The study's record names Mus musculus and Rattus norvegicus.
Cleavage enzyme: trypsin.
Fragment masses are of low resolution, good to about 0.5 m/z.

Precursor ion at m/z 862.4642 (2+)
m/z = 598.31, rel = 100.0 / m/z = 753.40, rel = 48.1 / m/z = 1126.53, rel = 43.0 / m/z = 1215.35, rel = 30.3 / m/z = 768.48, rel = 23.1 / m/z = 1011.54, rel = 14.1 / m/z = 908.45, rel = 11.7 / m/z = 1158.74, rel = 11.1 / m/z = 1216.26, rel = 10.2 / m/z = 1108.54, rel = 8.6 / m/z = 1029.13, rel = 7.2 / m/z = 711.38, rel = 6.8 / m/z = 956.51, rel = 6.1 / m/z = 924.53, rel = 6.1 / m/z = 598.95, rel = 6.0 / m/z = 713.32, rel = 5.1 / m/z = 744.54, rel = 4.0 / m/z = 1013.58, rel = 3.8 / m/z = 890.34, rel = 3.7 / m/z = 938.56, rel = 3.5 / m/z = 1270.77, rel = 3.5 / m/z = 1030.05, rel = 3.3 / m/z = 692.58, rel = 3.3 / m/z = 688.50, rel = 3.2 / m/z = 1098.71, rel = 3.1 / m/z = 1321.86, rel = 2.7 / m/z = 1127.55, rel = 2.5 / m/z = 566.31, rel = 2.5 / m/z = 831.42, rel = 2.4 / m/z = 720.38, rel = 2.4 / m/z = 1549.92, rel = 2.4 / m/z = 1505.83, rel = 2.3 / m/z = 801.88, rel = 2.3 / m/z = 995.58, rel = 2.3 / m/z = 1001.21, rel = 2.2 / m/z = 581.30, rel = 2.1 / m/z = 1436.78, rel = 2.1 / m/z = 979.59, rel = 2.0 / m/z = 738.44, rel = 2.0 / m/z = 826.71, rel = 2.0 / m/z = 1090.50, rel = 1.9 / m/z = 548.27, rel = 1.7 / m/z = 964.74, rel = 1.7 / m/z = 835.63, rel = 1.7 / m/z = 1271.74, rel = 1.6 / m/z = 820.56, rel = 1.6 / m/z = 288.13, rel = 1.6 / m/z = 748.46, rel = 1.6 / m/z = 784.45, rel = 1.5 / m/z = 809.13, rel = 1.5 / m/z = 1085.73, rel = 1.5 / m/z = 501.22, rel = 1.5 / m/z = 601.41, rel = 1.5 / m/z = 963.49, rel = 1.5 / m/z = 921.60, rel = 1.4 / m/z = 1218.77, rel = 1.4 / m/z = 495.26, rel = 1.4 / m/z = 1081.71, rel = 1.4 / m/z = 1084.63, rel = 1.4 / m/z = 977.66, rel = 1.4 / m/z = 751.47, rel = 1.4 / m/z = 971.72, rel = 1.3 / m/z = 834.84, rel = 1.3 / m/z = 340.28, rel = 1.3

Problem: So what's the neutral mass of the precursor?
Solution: A neutral mass of 1722.914 Da follows from (m/z − 1.00728) × 2.

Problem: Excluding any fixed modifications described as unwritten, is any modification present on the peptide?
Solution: Yes, this peptide has formylation on K8.

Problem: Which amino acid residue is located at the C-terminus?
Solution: R = arginine.

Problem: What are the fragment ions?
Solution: y5+ (598.31), y6+ (711.38), y7+ (768.48), y8+ (924.53), y9+ (1011.54), y10+ (1158.74), y13+ (1505.83), y13++ (753.40), b5+ (566.31), b6+ (713.32), b8+ (956.51), b9+ (1013.58), b10+ (1126.53), b13+ (1436.78), b14+ (1549.92), y5-NH3+ (581.30), y13-H2O++ (744.54), b5-H2O+ (548.27), b8-H2O+ (938.56), b9-H2O+ (995.58), b10-H2O+ (1108.54), b10+ 13C (1127.55)

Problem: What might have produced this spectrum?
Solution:
#1 AFPSYFSK(+27.99)GIPNVLR, 90%

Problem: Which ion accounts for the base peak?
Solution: The peak at m/z 598.31 is assigned to y5+, which represents the last 5 residues (PNVLR), charge 1+.

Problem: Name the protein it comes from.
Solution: Cytochrome b-c1 complex subunit 8 (Uqcrq, Q9CQ69, Mus musculus), residues 26 to 40.

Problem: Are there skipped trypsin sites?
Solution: Zero.

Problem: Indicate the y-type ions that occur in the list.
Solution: y5, y6, y7, y8, y9, y10 and y13.